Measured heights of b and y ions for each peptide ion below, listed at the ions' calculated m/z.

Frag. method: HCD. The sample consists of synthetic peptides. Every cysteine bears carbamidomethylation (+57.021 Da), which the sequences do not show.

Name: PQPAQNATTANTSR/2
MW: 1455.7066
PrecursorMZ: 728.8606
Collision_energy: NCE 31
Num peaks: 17
175.119 1 y1
226.119 60 b2
262.151 1 y2
363.199 2 y3
477.242 4 y4
522.267 2 b5
532.260 3 y10(2+)
548.279 5 y5
616.305 67 y12(2+)
649.326 10 y6
680.334 2 y13(2+)
750.374 19 y7
821.411 13 y8
935.454 22 y9
1063.513 13 y10
1134.550 8 y11
1231.603 100 y12

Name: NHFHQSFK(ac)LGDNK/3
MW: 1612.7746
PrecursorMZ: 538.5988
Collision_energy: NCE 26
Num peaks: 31
147.113 10 y1
252.109 28 b2
261.156 68 y2
268.622 7 b4(2+)
273.648 1 y5(2+)
332.651 29 b5(2+)
358.701 7 y6(2+)
376.167 36 b6(2+)
399.178 9 b3
432.235 11 y7(2+)
433.204 43 y4
449.701 10 b7(2+)
534.754 100 b8(2+)
536.236 24 b4
539.780 9 y9(2+)
546.288 61 y5
591.296 23 b9(2+)
608.309 7 y10(2+)
619.807 8 b10(2+)
664.295 8 b5
677.320 49 b11(2+)
681.844 44 y11(2+)
716.394 39 y6
734.342 6 b12(2+)
750.373 7 y12(2+)
751.327 5 b6
863.462 29 y7
898.395 14 b7
950.494 25 y8
1068.501 7 b8
1078.553 5 y9

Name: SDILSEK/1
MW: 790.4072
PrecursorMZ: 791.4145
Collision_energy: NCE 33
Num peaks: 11
147.113 27 y1
203.066 9 b2
276.155 29 y2
316.150 100 b3
363.187 97 y3
429.234 19 b4
476.271 45 y4
516.266 14 b5
589.356 30 y5
645.309 4 b6
704.383 2 y6

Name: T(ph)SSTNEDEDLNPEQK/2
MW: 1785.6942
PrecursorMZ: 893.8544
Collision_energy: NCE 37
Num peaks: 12
147.113 6 y1
275.171 20 y2
404.214 5 y3
501.267 100 y4
615.310 22 y5
728.394 9 y6
843.421 10 y7
972.463 9 y8
1087.490 14 y9
1216.533 9 y10
1330.576 5 y11
1431.623 4 y12

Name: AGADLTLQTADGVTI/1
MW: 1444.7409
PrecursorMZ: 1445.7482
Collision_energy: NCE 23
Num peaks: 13
529.262 4 b6
642.346 8 b7
676.351 3 y7
770.404 25 b8
804.410 17 y8
871.452 19 b9
917.494 6 y9
942.489 18 b10
1018.542 3 y10
1057.516 32 b11
1114.537 17 b12
1213.606 100 b13
1314.654 30 b14